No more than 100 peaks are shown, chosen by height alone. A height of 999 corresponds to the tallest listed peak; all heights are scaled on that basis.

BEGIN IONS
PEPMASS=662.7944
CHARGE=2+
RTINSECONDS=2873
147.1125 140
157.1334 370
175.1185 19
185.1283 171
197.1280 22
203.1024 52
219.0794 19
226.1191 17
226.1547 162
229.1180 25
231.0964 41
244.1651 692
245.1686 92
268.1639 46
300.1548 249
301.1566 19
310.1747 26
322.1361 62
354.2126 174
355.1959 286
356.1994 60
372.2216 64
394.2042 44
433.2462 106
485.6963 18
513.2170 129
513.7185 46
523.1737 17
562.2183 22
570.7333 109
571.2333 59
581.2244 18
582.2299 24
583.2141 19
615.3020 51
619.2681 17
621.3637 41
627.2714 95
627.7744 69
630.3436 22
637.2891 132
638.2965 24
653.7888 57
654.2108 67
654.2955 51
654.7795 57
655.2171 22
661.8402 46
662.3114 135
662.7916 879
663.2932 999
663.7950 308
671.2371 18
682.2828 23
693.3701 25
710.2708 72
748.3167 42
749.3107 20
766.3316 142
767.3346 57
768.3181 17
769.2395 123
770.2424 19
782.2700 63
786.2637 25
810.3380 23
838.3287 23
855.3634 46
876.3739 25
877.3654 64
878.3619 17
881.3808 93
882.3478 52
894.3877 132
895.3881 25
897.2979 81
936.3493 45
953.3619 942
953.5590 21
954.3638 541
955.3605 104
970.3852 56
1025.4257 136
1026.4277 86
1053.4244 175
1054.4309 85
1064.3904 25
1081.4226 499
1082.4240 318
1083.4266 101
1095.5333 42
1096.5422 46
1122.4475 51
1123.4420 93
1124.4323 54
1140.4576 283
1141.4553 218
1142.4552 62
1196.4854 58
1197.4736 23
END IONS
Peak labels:
ion	m/z
parent++ isotope	663.2932
b9+	953.3619
parent++	662.7916
y2+	244.1651
b9+ isotope	954.3638
b10+	1081.4226
a2+	157.1334
b10+ isotope	1082.4240
parent++ 2nd isotope	663.7950
y3-NH3+	355.1959
y10+	1140.4576
b3+	300.1548
y10+ isotope	1141.4553
a10+	1053.4244
y3-H2O+	354.2126
b2+	185.1283
y2-H2O+	226.1547
y7+	766.3316
y1+	147.1125
y9+	1025.4257
y8+	894.3877
y9++	513.2170
y10++	570.7333
b9+ 2nd isotope	955.3605
b10+ 2nd isotope	1083.4266
y11++	627.2714
y10-NH3+	1123.4420
y2+ isotope	245.1686
y9+ isotope	1026.4277
a10+ isotope	1054.4309
b6+	710.2708
y11++ isotope	627.7744
y8-NH3+	877.3654
y3+	372.2216
y10+ 2nd isotope	1142.4552
y3-NH3+ isotope	356.1994
y10++ isotope	571.2333
y7+ isotope	767.3346
parent-H2O++	653.7888
y10-H2O+	1122.4475
y6+	615.3020
parent-H2O++ isotope	654.2955
y9++ isotope	513.7185
b9-NH3+	936.3493
y7-H2O+	748.3167
b10-NH3+	1064.3904
y8-H2O+	876.3739
internal LD	229.1180
y8+ isotope	895.3881
a6+	682.2828
a8+	810.3380
b8+	838.3287
y10-NH3++	562.2183
y7-NH3+	749.3107
b3+ isotope	301.1566
internal QP	226.1191
y8-NH3+ isotope	878.3619
Matches:
1. ALDMQEGADQPK and a sodium ion in place of a proton (+21.982 Da), position not fixed by the fragments	90%
Protein's organism: Rattus norvegicus

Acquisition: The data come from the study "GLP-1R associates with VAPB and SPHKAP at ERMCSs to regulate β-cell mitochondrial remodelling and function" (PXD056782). Organism(s): Rattus norvegicus. Sample conditions: material: beta cell line (insulinoma cells); extract: anti-FLAG co-immunoprecipitate, on-bead tryptic digest. Digestion was done with trypsin. Run on Q Exactive, fragmented with HCD.